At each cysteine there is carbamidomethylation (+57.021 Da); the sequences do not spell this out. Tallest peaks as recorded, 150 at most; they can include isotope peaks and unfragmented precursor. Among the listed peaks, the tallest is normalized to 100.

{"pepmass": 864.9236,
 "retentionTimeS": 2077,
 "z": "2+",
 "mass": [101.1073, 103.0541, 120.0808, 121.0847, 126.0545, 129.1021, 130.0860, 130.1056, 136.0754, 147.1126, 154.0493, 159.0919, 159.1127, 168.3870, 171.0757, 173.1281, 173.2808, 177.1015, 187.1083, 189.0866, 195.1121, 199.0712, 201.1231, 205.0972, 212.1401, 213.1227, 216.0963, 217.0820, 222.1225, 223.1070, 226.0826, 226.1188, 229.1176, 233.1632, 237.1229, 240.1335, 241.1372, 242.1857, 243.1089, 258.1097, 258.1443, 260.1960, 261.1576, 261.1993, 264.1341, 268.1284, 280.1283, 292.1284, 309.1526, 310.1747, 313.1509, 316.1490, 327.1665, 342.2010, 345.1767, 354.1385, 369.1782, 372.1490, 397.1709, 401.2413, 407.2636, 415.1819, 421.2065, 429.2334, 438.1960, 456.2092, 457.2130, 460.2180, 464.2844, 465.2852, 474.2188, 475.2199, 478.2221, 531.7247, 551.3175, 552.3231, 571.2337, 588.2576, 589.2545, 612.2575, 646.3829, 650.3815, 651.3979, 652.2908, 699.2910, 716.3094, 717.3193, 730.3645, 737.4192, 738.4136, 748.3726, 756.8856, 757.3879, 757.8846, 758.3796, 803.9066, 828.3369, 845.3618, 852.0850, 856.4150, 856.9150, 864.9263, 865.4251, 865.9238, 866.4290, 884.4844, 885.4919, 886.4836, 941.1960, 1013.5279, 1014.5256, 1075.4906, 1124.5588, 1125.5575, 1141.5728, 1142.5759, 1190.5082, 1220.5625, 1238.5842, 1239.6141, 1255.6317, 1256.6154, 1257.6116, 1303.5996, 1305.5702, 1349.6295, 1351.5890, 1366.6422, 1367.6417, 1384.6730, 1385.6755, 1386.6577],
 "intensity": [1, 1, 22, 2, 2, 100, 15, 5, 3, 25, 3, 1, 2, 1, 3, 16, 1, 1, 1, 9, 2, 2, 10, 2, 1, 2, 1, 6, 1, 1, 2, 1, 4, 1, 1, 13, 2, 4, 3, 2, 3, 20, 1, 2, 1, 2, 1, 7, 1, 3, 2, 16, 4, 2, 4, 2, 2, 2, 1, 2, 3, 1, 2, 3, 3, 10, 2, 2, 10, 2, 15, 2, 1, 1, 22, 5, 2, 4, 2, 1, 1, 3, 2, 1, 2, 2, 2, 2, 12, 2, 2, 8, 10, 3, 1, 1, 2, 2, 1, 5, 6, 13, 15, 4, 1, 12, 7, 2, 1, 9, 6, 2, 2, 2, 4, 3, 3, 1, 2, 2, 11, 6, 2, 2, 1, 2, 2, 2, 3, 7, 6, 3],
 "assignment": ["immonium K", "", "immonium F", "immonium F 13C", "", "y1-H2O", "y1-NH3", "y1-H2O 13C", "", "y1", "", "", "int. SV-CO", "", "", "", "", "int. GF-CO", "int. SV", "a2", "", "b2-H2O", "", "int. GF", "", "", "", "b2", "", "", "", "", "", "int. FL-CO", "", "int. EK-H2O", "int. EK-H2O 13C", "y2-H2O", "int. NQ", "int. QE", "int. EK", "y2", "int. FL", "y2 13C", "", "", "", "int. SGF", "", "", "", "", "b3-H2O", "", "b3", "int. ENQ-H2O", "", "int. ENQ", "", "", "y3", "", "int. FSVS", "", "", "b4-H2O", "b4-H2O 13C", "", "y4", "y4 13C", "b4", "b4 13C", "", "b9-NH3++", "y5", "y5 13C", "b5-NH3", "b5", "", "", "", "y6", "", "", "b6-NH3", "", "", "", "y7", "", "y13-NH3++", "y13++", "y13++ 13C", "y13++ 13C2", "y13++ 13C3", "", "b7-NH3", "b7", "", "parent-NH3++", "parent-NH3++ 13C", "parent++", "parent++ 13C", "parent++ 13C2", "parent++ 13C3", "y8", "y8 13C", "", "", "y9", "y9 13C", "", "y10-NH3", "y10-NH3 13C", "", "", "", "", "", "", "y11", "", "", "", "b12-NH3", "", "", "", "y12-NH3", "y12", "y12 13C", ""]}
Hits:
#1 SEKENQEFSVSGFLK (near certain, 99%)
Calculated mass: 1727.8366 Da
Precursor mass error: -2.3 ppm
Source protein: Apolipoprotein B-100 (apoba, A0A1S3SQ44)
Organism: Salmo salar
Neutral mass: 1727.833 Da
Residues whose order the peaks leave open: S1-E2

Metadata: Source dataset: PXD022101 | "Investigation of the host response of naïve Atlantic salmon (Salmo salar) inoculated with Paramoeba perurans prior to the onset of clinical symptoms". Source organism: Salmo salar. The sample: material: blood serum. Enzyme: trypsin. These are HCD spectra acquired on Q Exactive.